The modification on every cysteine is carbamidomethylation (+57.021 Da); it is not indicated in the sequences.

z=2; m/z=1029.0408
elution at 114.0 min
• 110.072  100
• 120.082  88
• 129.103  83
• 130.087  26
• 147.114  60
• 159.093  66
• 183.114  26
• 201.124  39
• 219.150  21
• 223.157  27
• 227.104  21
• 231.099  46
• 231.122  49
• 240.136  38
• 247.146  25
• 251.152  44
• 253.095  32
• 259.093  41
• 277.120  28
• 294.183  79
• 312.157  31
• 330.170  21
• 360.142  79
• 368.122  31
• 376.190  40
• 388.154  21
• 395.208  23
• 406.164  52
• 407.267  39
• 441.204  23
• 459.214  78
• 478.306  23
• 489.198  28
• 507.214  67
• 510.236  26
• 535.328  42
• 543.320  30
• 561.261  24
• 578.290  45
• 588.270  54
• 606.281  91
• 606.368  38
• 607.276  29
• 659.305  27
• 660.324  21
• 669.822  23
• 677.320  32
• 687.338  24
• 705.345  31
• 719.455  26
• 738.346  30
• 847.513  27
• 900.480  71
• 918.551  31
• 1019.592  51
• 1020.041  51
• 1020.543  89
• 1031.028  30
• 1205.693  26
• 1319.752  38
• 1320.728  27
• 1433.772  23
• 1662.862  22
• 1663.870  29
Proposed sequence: EKHDDLNSVTAGALAGALFK (confidence 99%)
Calculated mass: 2056.0589 Da; Precursor error: +3.9 ppm; Explained intensity: 51%; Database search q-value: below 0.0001; Source protein: Mitochondrial import inner membrane translocase subunit TIM23 (TIM23, Q59YG5); Protein positions: 168-187; Protein's organism: Candida albicans
Explained peaks: 110.072 -> H immonium | 120.082 -> F immonium | 129.103 -> y1-H2O | 130.087 -> y1-NH3 | 147.114 -> y1 | 183.114 -> internal VT-H2O | 201.124 -> internal VT | 240.136 -> b2-H2O | 253.095 -> internal HD | 294.183 -> y2 | 368.122 -> internal HDD | 395.208 -> b3 | 407.267 -> y3 | 478.306 -> y4 | 510.236 -> b4 | 535.328 -> y5 | 561.261 -> b10-H2O++ | 606.368 -> y6 | 669.822 -> b13++ | 719.455 -> y7 | 738.346 -> b6 | 847.513 -> y9 | 900.480 -> y18++ | 918.551 -> y10 | 1019.592 -> y11 | 1020.041 -> precursor-H2O++ | 1020.543 -> precursor-NH3++ | 1205.693 -> y13 | 1319.752 -> y14 | 1662.862 -> y17 | 1663.870 -> y17 13C

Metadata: The sample is from Candida albicans. Conditions of this sample: material: isolated mitochondria; extract: FASP trypsin digest. Proteolytic enzyme: trypsin. Recorded with HCD fragmentation (instrument: LTQ Orbitrap Elite).